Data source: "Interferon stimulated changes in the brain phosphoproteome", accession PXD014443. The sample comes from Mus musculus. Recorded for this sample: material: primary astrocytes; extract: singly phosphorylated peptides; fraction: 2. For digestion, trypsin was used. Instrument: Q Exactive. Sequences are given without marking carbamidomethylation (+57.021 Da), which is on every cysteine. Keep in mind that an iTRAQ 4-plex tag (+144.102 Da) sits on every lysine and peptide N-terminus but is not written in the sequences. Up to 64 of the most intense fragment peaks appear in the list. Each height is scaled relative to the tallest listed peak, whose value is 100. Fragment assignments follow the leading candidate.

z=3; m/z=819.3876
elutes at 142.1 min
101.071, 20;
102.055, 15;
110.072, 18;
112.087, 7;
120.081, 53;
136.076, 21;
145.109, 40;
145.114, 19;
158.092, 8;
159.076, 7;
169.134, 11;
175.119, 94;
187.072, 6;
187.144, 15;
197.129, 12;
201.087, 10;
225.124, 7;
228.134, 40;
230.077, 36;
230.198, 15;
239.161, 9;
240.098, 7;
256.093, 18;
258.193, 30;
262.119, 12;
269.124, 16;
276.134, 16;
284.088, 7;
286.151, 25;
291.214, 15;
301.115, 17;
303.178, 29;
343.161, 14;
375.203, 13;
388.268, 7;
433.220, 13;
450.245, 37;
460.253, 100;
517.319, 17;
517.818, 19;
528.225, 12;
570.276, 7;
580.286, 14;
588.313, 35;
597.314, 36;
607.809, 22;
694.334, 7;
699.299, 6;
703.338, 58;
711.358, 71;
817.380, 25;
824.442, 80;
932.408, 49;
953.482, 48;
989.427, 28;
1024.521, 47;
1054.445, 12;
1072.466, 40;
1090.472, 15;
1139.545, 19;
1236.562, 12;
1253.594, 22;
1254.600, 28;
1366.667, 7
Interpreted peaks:
175.119	y1
303.178	y2
450.245	y3
597.314	y4
711.358	y5
824.442	y6
953.482	y7
1024.521	y8
1139.545	y9
570.276	y9^2+
1253.594	y10
1366.667	y11
258.193	b1
460.253	b3
588.313	b4
703.338	b5
817.380	b6
932.408	b7
989.427	b8
1090.472	b9
158.092	y1-NH3
286.151	y2-NH3
433.220	y3-NH3
580.286	y4-NH3
694.334	y5-NH3
1236.562	y10-NH3
1072.466	b9-H2O
230.198	a1
159.076	int(GT)
187.072	int(DA)
201.087	int(AE)
228.134	int(LN)
230.077	int(DN)
262.119	int(NF)
276.134	int(FQ)
301.115	int(NDA)
343.161	int(LND)
375.203	int(LNF)
101.071	Q immonium
102.055	E immonium
112.087	R-NH3 immonium
120.081	F immonium
145.109	tag ion
1254.600	y10 isotope
Rank 1: ISDQDNDGTLNDAELNFFQR
Assignment confidence: 0.99
Other possibilities: -
Mods: only the fixed ones | Monoisotopic mass: 2455.1373 Da | Precursor error: +1.5 ppm | Explained intensity: 83% | Bond coverage: 18 of 19 | Protein match: Mitochondrial Rho GTPase 1 (Rhot1, Q8BG51) | Location: 208-227 | Order taken from the database: S2-D3